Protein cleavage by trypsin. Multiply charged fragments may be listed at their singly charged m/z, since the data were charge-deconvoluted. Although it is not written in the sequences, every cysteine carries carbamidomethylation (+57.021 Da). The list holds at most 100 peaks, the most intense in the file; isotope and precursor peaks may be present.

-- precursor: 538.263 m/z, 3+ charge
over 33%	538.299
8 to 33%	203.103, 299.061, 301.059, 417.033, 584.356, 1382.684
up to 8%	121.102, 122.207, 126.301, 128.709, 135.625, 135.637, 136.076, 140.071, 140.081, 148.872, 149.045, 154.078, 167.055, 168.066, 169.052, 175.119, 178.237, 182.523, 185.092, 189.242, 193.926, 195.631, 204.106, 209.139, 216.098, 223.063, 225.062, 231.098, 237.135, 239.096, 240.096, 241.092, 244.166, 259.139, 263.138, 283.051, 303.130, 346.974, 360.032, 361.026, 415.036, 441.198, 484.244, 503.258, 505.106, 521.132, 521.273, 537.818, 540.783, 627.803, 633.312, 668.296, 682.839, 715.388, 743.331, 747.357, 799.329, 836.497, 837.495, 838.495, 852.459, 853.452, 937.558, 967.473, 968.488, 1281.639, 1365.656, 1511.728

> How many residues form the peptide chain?
14 residues in total.

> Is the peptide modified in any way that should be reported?
No modification to report.

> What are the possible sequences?
TETNSIDHMPSRPK
Confidence: high

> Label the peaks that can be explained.
1382.684: y12 | 584.356: y5 | 203.103: a2 | 231.098: b2 | 1281.639: y11 | 852.459: y7 | 1365.656: y12-17 | 715.388: y6 | 1511.728: y13 | 967.473: y8 | 682.839: y12-18^2 | 185.092: internal PS | 743.331: b7-18 | 303.130: internal TNS | 747.357: y13-18^2 | 484.244: y8^2 | 540.783: y9^2 | 216.098: internal TN | 204.106: a2 M+1 | 244.166: y2

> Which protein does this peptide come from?
(E3-independent) E2 ubiquitin-conjugating enzyme (LOC113508721, A0A7E5X590, Trichoplusia ni), residues 334 to 347.